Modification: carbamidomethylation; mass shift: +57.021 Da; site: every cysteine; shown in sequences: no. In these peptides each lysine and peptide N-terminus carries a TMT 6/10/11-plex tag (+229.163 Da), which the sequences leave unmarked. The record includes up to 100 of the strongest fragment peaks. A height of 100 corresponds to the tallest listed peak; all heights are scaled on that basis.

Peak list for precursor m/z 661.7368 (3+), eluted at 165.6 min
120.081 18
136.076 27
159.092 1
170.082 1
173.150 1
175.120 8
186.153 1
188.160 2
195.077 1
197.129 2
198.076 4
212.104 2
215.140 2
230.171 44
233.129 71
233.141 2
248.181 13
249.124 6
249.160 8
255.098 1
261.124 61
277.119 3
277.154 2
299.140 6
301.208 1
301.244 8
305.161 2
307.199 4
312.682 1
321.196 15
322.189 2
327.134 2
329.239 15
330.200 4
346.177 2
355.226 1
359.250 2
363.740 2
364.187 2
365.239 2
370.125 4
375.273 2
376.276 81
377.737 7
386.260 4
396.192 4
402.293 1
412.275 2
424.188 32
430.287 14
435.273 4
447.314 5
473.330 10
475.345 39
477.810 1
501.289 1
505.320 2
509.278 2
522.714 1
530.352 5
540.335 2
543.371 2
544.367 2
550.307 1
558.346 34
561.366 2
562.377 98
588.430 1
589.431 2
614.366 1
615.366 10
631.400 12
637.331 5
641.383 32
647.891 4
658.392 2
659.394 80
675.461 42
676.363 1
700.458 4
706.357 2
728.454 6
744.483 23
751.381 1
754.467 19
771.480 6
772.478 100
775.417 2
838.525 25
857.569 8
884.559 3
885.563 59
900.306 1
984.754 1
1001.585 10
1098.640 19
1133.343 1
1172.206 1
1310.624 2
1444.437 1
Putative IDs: {"VTQTLIPYYISVK": "near certain, 99%"}
Mods: only the fixed ones
Chemical formula: C89[13C]8H157N17[15N]2O24
Calculated mass: 1982.1858 Da
Error: +1.4 ppm
Explained intensity: 82%
Bonds covered: 12 of 12
Source protein: Multimerin-1 (MMRN1, Q13201)
Observed mass: 1982.189 Da
Peak labels: 376.276 -> y1, 475.345 -> y2, 562.377 -> y3, 675.461 -> y4, 838.525 -> y5, 1001.585 -> y6, 1098.640 -> y7, 329.239 -> b1, 430.287 -> b2, 558.346 -> b3, 659.394 -> b4, 772.478 -> b5, 885.563 -> b6, 359.250 -> y1-NH3, 544.367 -> y3-H2O, 412.275 -> b2-H2O, 540.335 -> b3-H2O, 641.383 -> b4-H2O, 754.467 -> b5-H2O, 301.244 -> a1, 402.293 -> a2, 530.352 -> a3, 631.400 -> a4, 744.483 -> a5, 857.569 -> a6, 197.129 -> TL-H2O internal, 215.140 -> TL internal, 233.129 -> PY-CO internal, 249.160 -> YI-CO internal, 261.124 -> PY internal, 277.154 -> YI internal, 299.140 -> YY-CO internal, 327.134 -> YY internal, 346.177 -> YIS-H2O internal, 364.187 -> YIS internal, 424.188 -> PYY internal, 136.076 -> imm(Y), 230.171 -> whole tag

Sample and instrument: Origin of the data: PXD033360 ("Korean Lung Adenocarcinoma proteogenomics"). The sample analysed here came from Homo sapiens. Recorded for this sample: material: lung tissue; clinical group: never-smoker lung adenocarcinoma without EGFR or ALK alteration; extract: tryptic peptides, high-pH reversed-phase fraction, global proteome; fraction: 3. Protease: trypsin. Acquired on Q Exactive with HCD.